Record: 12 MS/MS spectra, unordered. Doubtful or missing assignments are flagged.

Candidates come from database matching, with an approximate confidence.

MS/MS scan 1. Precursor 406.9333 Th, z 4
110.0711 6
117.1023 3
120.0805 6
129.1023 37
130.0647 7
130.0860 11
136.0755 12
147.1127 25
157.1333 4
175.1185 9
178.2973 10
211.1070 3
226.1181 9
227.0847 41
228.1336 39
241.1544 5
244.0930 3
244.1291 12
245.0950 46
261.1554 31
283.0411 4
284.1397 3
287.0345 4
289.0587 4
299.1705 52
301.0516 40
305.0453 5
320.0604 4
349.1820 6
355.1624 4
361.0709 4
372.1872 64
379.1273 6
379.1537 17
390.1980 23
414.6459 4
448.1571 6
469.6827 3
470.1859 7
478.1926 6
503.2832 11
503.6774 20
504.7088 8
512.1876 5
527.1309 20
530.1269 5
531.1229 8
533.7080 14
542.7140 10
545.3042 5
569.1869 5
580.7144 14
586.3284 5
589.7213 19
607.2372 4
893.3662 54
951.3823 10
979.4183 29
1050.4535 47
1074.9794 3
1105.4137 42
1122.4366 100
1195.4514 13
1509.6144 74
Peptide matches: {"VQALEEANNDLENK and a calcium ion in place of two protons (+37.947 Da), position not fixed by the fragments": "90%"}
Fragment assignments: b10 at 1122.4366; y3-H2O at 372.1872; b3 at 299.1705; b10-NH3 at 1105.4137; b2 at 228.1336; y1-H2O at 129.1023; y2 at 261.1554; y1 at 147.1127; y3 at 390.1980; y9-H2O++ at 533.7080; y10-H2O at 1195.4514; y2-NH3 at 244.1291; y1-NH3 at 130.0860; y4 at 503.2832; y9++ at 542.7140; y8++ at 478.1926; y10++ at 607.2372; b2-NH3 at 211.1070; y8-NH3++ at 469.6827; internal-EN at 244.0930

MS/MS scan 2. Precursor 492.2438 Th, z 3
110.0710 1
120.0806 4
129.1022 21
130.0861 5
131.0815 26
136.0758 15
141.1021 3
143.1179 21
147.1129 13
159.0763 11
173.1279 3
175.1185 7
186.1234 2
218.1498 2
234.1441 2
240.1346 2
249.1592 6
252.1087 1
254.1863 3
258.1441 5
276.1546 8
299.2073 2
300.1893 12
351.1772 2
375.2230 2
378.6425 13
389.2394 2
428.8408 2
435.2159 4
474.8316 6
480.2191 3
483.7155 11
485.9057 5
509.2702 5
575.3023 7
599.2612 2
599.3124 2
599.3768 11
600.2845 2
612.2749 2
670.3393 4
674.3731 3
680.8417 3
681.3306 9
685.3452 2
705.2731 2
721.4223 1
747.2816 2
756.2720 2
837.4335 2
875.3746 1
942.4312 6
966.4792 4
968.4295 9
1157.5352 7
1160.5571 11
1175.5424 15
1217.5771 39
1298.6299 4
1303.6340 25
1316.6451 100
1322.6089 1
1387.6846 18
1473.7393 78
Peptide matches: {"SAVGH(cam)EYVAEVEK": "70%", "other": "30%"}
Fragment assignments: y11 at 1316.6451; y10 at 1217.5771; a2 at 131.0815; y1-H2O at 129.1022; y12 at 1387.6846; imm(Y) at 136.0758; y1 at 147.1129; b2 at 159.0763; y9 at 1160.5571; y2 at 276.1546; y5 at 575.3023; y1-NH3 at 130.0861; b3 at 258.1441; y11-H2O at 1298.6299; y8 at 966.4792; y6 at 674.3731; internal-VGH(cam)E at 480.2191; internal-VGH(cam) at 351.1772; y3 at 375.2230; b11++ at 600.2845; y12-H2O++ at 685.3452; y7 at 837.4335; b3-H2O at 240.1346; imm(H) at 110.0710; internal-GH(cam) at 252.1087

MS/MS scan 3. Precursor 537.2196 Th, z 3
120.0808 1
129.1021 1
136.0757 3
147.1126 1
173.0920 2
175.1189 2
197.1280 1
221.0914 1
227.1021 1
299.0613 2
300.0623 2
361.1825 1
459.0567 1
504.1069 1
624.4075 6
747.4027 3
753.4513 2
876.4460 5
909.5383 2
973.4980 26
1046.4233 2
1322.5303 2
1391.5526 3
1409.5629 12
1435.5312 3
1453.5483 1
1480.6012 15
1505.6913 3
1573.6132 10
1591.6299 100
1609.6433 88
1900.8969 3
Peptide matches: {"EASFEYLQNEGER, carrying a calcium ion in place of two protons (+37.947 Da) at an undetermined site": "90%"}
Fragment assignments: parent at 1609.6433; y12 at 1480.6012; y11 at 1409.5629; y11-H2O at 1391.5526; imm(Y) at 136.0757; b12 at 1435.5312; a2 at 173.0920; y10 at 1322.5303; y1 at 175.1189; y8 at 1046.4233; imm(F) at 120.0808; y3 at 361.1825

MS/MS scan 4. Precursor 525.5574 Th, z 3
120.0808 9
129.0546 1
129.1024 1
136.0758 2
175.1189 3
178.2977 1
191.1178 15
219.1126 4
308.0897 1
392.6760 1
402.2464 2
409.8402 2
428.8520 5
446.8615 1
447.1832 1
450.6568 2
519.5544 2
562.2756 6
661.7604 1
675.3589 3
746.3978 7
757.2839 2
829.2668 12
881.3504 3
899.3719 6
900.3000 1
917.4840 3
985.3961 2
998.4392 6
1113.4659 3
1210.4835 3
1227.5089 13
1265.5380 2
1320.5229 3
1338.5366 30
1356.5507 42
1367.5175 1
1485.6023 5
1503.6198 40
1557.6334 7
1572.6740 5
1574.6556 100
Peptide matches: {"AFENDVDALC(cam)NLR, carrying a calcium ion in place of two protons (+37.947 Da) at an undetermined site": "90%"}
Fragment assignments: parent at 1574.6556; y11 at 1356.5507; y12 at 1503.6198; y11-H2O at 1338.5366; a2 at 191.1178; y10 at 1227.5089; b7 at 829.2668; imm(F) at 120.0808; y6 at 746.3978; y8 at 998.4392; y4 at 562.2756; y7 at 899.3719; y12-H2O at 1485.6023; b2 at 219.1126; y9 at 1113.4659; y10-NH3 at 1210.4835; y5 at 675.3589; y1 at 175.1189; y10+++ at 409.8402; y3 at 402.2464; parent-H2O+++ at 519.5544; b8 at 900.3000

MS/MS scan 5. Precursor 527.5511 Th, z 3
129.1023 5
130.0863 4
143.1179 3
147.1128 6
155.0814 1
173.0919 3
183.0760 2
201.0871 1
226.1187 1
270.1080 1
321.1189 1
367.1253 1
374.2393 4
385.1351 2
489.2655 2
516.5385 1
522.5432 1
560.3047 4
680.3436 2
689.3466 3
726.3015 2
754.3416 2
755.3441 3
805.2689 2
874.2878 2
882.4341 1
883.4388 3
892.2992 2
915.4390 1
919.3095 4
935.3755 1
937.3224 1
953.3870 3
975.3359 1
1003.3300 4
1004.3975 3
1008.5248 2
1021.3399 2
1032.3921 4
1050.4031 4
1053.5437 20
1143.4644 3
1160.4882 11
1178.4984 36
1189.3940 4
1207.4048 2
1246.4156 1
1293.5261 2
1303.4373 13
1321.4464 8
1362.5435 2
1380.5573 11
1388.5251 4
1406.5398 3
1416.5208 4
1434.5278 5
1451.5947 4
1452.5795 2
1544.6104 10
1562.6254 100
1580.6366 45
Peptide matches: {"EASDPQPEEADGGLK + a calcium ion in place of two protons (+37.947 Da) (site open)": "90%"}
Fragment assignments: parent at 1580.6366; b13-H2O at 1303.4373; y13 at 1380.5573; b13 at 1321.4464; y1 at 147.1128; y1-H2O at 129.1023; b14 at 1434.5278; y14 at 1451.5947; y1-NH3 at 130.0863; b14-H2O at 1416.5208; b11-H2O at 1189.3940; y4 at 374.2393; b9-H2O at 1003.3300; y6 at 560.3047; a14 at 1406.5398; a2 at 173.0919; y7 at 689.3466; y14++ at 726.3015; b9 at 1021.3399; b8-H2O at 874.2878; y12 at 1293.5261; y5 at 489.2655; b11 at 1207.4048; b8 at 892.2992; b2-H2O at 183.0760; y13-H2O at 1362.5435; b3-H2O at 270.1080; y9 at 915.4390; b12-H2O at 1246.4156; b2 at 201.0871

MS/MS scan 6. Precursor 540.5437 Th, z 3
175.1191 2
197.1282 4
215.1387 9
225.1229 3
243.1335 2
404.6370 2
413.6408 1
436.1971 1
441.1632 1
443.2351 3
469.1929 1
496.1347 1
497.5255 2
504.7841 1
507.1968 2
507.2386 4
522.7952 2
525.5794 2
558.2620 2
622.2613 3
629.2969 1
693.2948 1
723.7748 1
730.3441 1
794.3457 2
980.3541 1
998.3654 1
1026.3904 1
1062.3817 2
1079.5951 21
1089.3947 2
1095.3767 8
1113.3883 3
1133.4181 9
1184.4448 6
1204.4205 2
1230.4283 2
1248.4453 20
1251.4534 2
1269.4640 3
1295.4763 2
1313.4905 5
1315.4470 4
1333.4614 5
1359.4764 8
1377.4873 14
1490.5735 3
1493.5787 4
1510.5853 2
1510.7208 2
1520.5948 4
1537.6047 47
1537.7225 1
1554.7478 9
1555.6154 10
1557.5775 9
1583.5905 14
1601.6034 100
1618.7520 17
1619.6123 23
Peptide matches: {"ELEDATETADAM(ox)NR, carrying a calcium ion in place of two protons (+37.947 Da) at an undetermined site": "90%"}
Fragment assignments: parent at 1619.6123; y11 at 1248.4453; y12 at 1377.4873; y10 at 1133.4181; a2 at 215.1387; y12-H2O at 1359.4764; b10-H2O at 1095.3767; y11-CH4SO at 1184.4448; y12-CH4SO at 1313.4905; y4 at 507.2386; y4-CH4SO at 443.2351; y5 at 622.2613; b10 at 1113.3883; y13 at 1490.5735; b2-H2O at 225.1229; y1 at 175.1191; y13+++ at 497.5255; y9 at 1062.3817; b2 at 243.1335; y7 at 794.3457; y11-H2O at 1230.4283; y5-CH4SO at 558.2620; y6-CH4SO at 629.2969; b4-H2O at 469.1929; b9-H2O at 980.3541; y6 at 693.2948; b9 at 998.3654; y3 at 436.1971; y7-CH4SO at 730.3441

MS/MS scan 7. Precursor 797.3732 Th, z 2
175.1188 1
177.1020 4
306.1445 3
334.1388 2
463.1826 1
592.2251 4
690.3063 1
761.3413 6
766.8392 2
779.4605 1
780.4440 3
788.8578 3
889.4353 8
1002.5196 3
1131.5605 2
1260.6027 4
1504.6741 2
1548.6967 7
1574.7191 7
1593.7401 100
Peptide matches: {"(cam)-FEEEIKAEQEER": "60%", "FE(cam)EEIKAEQEER": "15%", "other": "25%"}
Same sequence; the site is what is uncertain.
Fragment assignments under the best match: parent at 1593.7401; y7 at 889.4353; y6 at 761.3413; a1 at 177.1020; y10 at 1260.6027; b4 at 592.2251; a2 at 306.1445; parent-NH3++ at 788.8578; y8 at 1002.5196; b2 at 334.1388; y9 at 1131.5605; y1 at 175.1188; y5 at 690.3063; b3 at 463.1826

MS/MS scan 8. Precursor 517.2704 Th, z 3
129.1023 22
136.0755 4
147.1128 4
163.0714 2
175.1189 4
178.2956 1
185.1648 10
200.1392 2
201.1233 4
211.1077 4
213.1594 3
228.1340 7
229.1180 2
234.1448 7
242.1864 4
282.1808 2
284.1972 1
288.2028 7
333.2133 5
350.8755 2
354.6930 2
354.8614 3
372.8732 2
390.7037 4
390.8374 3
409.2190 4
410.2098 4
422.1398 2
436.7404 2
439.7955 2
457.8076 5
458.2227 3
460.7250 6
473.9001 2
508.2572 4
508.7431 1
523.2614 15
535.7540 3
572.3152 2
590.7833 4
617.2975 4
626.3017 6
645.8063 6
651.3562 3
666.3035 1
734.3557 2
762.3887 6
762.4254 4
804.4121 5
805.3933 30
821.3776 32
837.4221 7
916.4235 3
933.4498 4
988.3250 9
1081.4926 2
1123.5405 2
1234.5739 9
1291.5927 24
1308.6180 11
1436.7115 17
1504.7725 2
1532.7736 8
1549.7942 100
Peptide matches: {"LKQVED(cam)EKNSFR": "25%", "LKQVE(cam)DEKNSFR": "20%", "LKQVEDE(cam)KNSFR": "15%", "LKQVEDEK(cam)NSFR": "10%", "other": "30%"}
Same sequence; the site is what is uncertain.
Fragment assignments under the best match: parent at 1549.7942; y10-NH3 at 1291.5927; y11 at 1436.7115; y4 at 523.2614; y10 at 1308.6180; y10-H2O++ at 645.8063; y6-H2O at 762.3887; y1 at 175.1189; y9++ at 590.7833; y3 at 409.2190; y6++ at 390.7037; b2 at 242.1864; y5 at 651.3562; y8 at 1081.4926

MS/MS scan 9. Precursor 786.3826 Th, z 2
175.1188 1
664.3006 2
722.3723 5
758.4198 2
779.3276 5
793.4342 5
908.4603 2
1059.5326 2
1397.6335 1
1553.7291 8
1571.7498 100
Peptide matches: {"KVNNADDFPNLFR with a sodium ion in place of a proton (+21.982 Da); the site is not settled": "40%", "other": "60%"}
Fragment assignments: parent at 1571.7498; y6 at 793.4342; b7 at 779.3276; y7 at 908.4603; b6 at 664.3006; y1 at 175.1188; b12 at 1397.6335

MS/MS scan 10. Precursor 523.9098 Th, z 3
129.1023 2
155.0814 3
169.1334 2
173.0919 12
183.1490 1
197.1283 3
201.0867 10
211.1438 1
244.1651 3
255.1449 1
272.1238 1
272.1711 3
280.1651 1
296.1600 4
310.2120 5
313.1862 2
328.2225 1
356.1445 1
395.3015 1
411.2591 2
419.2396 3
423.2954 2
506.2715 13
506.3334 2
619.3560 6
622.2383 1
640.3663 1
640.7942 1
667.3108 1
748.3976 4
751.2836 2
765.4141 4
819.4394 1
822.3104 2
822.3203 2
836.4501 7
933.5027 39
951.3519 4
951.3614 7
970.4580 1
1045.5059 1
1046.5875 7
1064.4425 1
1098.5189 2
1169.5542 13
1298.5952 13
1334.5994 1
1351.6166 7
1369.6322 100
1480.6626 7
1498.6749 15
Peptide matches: {"AEAEAQAEELSFPR plus a sodium ion in place of a proton (+21.982 Da), site not determined": "85%", "other": "15%"}
Fragment assignments: y12 at 1369.6322; y13 at 1498.6749; y4 at 506.2715; y11 at 1298.5952; y10 at 1169.5542; a2 at 173.0919; b2 at 201.0867; y13-H2O at 1480.6626; y12-H2O at 1351.6166; b9 at 951.3614; y5 at 619.3560; y6 at 748.3976; y3 at 419.2396; y2 at 272.1711; b8 at 822.3203; y9 at 1098.5189; b3 at 272.1238; y2-NH3 at 255.1449; y8 at 970.4580; b10 at 1064.4425; y11-H2O++ at 640.7942

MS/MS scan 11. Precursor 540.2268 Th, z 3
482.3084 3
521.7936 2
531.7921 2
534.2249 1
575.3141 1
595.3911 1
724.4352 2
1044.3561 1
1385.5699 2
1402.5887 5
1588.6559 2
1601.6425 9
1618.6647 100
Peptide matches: {"SEQEFQEQLESAR with a calcium ion in place of two protons (+37.947 Da); the site is not settled": "40%", "other": "60%"}
Fragment assignments: parent at 1618.6647; y11 at 1402.5887; y11-NH3 at 1385.5699; b8 at 1044.3561; parent-H2O+++ at 534.2249; y5 at 575.3141

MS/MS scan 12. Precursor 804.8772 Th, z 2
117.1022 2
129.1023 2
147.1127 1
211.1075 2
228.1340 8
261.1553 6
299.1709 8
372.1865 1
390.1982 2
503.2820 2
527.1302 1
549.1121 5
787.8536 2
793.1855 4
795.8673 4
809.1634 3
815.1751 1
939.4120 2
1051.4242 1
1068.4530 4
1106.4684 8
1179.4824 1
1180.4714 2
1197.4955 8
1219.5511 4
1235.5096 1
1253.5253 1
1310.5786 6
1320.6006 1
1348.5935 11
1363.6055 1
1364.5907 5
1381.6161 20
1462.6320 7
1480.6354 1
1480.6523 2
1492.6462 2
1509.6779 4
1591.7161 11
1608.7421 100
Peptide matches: {"VQALEEANNDLENK and a sodium ion in place of a proton (+21.982 Da), position not fixed by the fragments": "90%"}
Fragment assignments: parent at 1608.7421; y12 at 1381.6161; b12 at 1348.5935; b10 at 1106.4684; b2 at 228.1340; b3 at 299.1709; y10 at 1197.4955; b13 at 1462.6320; y11 at 1310.5786; y2 at 261.1553; y12-NH3 at 1364.5907; y13 at 1509.6779; parent-H2O++ at 795.8673; b11 at 1219.5511; y9 at 1068.4530; y13-NH3 at 1492.6462; y4 at 503.2820; y10-NH3 at 1180.4714; b2-NH3 at 211.1075; y3 at 390.1982; y1-H2O at 129.1023; y1 at 147.1127; y3-H2O at 372.1865; a12 at 1320.6006; y10-H2O at 1179.4824; y9-NH3 at 1051.4242; y12-H2O at 1363.6055

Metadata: Sample origin: Homo sapiens. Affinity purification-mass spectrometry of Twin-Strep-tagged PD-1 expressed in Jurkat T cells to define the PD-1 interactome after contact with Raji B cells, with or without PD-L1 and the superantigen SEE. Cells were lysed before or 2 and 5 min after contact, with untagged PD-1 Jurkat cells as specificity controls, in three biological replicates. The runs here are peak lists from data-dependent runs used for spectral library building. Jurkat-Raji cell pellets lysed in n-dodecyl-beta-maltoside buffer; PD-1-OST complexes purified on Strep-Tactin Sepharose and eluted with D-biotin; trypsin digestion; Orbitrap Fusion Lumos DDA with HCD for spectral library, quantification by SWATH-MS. Digestion: trypsin. Acquisition was done on Orbitrap Fusion Lumos. Fragment peaks have been charge-reduced to 1+ wherever their charge could be determined.